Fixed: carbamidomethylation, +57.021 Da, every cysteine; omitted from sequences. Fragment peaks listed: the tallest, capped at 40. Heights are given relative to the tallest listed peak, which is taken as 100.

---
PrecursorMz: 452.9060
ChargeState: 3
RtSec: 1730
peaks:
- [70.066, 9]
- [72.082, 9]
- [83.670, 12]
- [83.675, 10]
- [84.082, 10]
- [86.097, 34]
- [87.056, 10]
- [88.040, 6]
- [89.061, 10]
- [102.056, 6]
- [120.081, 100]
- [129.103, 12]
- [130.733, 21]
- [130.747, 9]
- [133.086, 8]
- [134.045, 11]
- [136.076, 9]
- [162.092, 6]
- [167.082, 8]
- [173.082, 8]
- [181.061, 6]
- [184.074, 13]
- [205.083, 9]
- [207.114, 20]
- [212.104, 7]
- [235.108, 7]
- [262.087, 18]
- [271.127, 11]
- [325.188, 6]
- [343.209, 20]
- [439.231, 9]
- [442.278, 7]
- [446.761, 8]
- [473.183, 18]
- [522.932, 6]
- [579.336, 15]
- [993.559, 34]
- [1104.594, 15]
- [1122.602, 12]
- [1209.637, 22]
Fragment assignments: y3 +PRA at 343.209, y4 +V at 442.278, y5 +H at 579.336, y9^2+ at 446.761, y10 +T at 993.559, y11 +E at 1122.602, y12 +S at 1209.637, b2 +FS at 235.108, y11-H2O at 1104.594, a2 at 207.114, imm P at 70.066, imm V at 72.082, imm K-NH3 at 84.082, imm E at 102.056, imm F at 120.081
Putative IDs:
1. FSETGAGKHVPRA: 0.99
Modifications: none | Calculated monoisotopic mass: 1355.6946 Da | Precursor mass error: +1.2 ppm | Bonds covered: 7 of 12 | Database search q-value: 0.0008 | Observed mass: 1355.696 Da | Order not fixed by the main ion series: G5-K8, P11-A13

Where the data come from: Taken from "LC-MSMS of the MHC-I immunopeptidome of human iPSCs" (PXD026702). The sample was prepared from Homo sapiens. The analysis was done without digesting the sample with a protease. Acquired on Q Exactive HF.